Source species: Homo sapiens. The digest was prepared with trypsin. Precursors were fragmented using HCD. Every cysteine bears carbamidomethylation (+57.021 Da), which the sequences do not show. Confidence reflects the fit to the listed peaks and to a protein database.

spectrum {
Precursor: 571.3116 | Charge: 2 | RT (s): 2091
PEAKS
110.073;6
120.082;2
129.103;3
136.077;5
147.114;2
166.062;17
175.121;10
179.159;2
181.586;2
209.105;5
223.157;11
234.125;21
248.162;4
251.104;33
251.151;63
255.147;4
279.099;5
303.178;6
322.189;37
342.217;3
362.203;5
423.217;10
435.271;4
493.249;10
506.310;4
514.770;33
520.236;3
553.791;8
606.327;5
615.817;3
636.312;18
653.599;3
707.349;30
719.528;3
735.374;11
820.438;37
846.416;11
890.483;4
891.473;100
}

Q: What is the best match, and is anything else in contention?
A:
  LHALAGFQ(deam)QR 95%
  LHALAGFQQ(deam)R 5%
The site of the modification is ambiguous.

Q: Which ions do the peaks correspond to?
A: imm. H (110.07) | imm. F (120.08) | y1 (175.12) | int HA (209.11) | a2 (223.16) | b2 (251.15) | y2 (303.18) | b3 (322.19) | b4 (435.27) | b5 (506.31) | y9++ (514.77) | y5 (636.31) | y6 (707.35) | y7 (820.44) | y8 (891.47)

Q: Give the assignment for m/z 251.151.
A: For m/z 251.151, the assignment is b2: the first 2 residues (LH), charge 1+.

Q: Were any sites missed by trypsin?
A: No, none.

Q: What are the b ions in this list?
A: b2, b3, b4 and b5.